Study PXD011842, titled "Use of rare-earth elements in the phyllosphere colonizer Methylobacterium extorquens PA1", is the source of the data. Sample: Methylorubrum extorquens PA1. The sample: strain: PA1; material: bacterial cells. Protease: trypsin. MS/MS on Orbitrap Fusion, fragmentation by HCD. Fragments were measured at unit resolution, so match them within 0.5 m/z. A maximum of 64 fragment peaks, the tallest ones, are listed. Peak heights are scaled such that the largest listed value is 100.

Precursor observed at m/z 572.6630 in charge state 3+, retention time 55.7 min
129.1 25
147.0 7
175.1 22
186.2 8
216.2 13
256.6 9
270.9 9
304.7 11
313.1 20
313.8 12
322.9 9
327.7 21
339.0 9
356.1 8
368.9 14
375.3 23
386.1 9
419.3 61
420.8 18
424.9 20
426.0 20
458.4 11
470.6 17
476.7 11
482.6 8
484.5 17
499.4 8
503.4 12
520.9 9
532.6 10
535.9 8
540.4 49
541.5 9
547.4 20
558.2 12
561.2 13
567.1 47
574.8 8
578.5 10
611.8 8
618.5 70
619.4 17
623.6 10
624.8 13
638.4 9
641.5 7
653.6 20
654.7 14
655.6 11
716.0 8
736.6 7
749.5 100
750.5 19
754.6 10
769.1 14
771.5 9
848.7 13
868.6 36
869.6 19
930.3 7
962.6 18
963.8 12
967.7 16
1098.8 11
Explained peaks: 175.1 y1; 186.2 a2; 270.9 b5++; 368.9 b7-H2O++; 375.3 y6++; 419.3 y3; 424.9 y7++; 426.0 b8-H2O++ or y11+++; 484.5 b9++; 532.6 y9++; 540.4 b5; 541.5 b5 13C; 547.4 y4; 567.1 precursor-H2O+++; 618.5 y5; 619.4 y5 13C; 638.4 y11++; 653.6 b6; 736.6 b7-H2O; 749.5 y6; 750.5 y6 13C; 754.6 b7; 771.5 b14++; 848.7 y7; 868.6 b8; 869.6 b8 13C; 962.6 y8; 963.8 y8 13C; 967.7 b9; 1098.8 b10
Matches:
1. GRLNVLTNVMAKPFR - confident, 99%
Modified residues: none
Calculated monoisotopic mass: 1714.9665 Da
Measured neutral mass: 1714.967 Da
Order not shown by the fragments: G1-N4, P13-F14